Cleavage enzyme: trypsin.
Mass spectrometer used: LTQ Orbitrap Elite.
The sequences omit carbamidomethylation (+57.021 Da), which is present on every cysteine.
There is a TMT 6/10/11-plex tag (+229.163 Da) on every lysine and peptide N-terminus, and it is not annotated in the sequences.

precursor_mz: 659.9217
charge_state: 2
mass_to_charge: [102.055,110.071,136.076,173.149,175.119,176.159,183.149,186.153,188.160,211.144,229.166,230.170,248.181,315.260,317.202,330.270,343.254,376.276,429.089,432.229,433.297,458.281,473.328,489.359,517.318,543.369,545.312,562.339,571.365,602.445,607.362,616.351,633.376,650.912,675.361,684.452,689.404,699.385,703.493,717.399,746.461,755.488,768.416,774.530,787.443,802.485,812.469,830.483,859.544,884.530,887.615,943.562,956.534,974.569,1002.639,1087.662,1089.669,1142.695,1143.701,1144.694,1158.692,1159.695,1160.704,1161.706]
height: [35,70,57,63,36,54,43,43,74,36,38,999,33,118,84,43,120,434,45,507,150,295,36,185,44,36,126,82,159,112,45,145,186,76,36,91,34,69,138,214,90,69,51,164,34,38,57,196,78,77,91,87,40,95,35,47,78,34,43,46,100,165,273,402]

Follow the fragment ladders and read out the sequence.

Precursor m/z 659.9217, charge 2+, neutral mass 1317.829 Da.

y ions: C-terminus first, starting mass water plus a proton (19.018):
y1 376.276: +357.258 = K(+229.16)
y2 489.359: +113.083 = L/I
y3 602.445: +113.086 = L/I
y4 703.493: +101.048 = T
y5 774.530: +71.037 = A
y6 887.615: +113.085 = L/I
y7 1002.639: +115.024 = D
Taking the last y ion from MH+ leaves 316.20 = S with the terminal +229.16

b ions, from the N-terminus, starting at a proton (1.007):
b1 317.202: +316.195 = S with the terminal +229.16
b2 432.229: +115.027 = D
b3 545.312: +113.083 = L/I
b4 616.351: +71.039 = A
b5 717.399: +101.048 = T
b6 830.483: +113.084 = L/I
b7 943.562: +113.079 = L/I
From the last b ion to the whole peptide (MH+, less water): 357.26 = K(+229.16)

So the match is SDIATLLK, and its mass works out to 1317.827 Da. Caveat: nothing in these steps tells L from I.

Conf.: 99%
Marked peaks: intact tag 230.170 | b1 317.202 | y1 376.276 | b2 432.229 | y2 489.359 | a3 517.318 | b3 545.312 | y3 602.445 | b4 616.351 | parent-H2O^2 650.912 | a5 689.404 | b5-H2O 699.385 | y4 703.493 | b5 717.399 | y5 774.530 | a6 802.485 | b6-H2O 812.469 | b6 830.483 | y6 887.615 | b7 943.562 | y7 1002.639